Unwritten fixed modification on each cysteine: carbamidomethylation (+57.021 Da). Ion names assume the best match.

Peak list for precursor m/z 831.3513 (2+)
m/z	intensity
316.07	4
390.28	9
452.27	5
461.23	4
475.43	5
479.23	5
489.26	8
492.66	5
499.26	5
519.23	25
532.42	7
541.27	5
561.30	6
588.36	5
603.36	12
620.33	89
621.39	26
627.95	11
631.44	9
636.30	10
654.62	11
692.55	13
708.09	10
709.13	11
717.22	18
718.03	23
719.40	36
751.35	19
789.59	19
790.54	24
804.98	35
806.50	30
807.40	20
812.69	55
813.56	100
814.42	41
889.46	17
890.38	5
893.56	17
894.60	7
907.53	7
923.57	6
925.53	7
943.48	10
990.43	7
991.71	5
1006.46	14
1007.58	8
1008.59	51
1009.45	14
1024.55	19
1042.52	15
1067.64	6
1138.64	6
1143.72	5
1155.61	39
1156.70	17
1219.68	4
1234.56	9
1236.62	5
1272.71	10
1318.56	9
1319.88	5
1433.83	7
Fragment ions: y3 +NTR = 390.28, y4 +E = 519.23, y5 +T = 620.33, y6 +V = 719.40, y7 +S = 806.50, y8 +S = 893.56, y9 +D = 1008.59, y10 +M(ox) = 1155.61, y11 +Y = 1318.56, b8 = 943.48, b9 +V = 1042.52, b10 +T = 1143.72, b11 +E = 1272.71, y5-NH3 = 603.36, y10-NH3 = 1138.64, b4-H2O = 489.26, b5-H2O = 636.30, b6-H2O = 751.35, b8-H2O = 925.53, b9-H2O = 1024.55, a4 = 479.23, y5 iso1 = 621.39, y7 iso1 = 807.40, y8 iso1 = 894.60, y9 iso1 = 1009.45, y10 iso1 = 1156.70
Proposed sequence: EVDYM(ox)DSSVTENTR [confident, 99%]
Mods: oxidation on M5 | Molecular formula: C66H104N18O30S | Precursor error: -0.4 ppm | Backbone bonds with an ion: 9 of 13 | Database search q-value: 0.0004 | Order not shown by the fragments: E1-D3, N12-R14

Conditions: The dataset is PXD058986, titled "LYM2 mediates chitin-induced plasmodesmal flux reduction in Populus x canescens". Sampled organism(s): Populus tremula x Populus alba. Sample details: strain: INRA 717-1B4; material: leaf; extract: chitin bead affinity pull-down, SDS-PAGE gel slice in-gel tryptic digest. For digestion, trypsin was used. Acquired on LTQ Orbitrap Velos. Fragment masses are of low resolution, good to about 0.5 m/z.